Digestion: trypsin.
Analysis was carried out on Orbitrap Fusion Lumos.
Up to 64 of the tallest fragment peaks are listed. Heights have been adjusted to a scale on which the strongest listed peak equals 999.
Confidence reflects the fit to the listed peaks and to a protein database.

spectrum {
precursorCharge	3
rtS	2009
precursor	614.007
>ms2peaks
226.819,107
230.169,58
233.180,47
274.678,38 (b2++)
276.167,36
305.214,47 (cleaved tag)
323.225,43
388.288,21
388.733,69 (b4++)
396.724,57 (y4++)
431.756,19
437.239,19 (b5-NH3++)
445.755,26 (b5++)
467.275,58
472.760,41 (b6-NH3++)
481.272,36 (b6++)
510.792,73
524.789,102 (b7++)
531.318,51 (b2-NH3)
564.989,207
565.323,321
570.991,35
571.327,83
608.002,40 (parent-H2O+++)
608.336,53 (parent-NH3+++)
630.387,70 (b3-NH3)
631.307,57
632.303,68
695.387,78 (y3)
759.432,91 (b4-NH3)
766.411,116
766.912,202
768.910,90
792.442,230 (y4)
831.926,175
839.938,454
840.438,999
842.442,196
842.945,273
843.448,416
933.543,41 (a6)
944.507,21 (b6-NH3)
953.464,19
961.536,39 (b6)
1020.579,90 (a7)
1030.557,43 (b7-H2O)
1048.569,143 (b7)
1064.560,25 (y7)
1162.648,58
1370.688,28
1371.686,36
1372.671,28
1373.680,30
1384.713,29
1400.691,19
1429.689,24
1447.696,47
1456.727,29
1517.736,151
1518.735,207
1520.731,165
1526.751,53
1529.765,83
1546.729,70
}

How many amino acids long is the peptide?
Residues: 11.

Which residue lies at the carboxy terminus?
Glutamate, E.

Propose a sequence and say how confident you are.
[TMTpro]-SRVENASPK[TMTpro]DE
Confidence in the match: 99%
Not ruled out: none in contention

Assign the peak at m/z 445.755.
m/z 445.755 is assigned as b5++, that is, the first 5 residues (SRVEN), charge 2+.

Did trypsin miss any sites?
The peptide has 2, after R2 and K9.

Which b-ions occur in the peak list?
b2, b4, b5, b6 and b7.

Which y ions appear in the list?
y3, y4 and y7.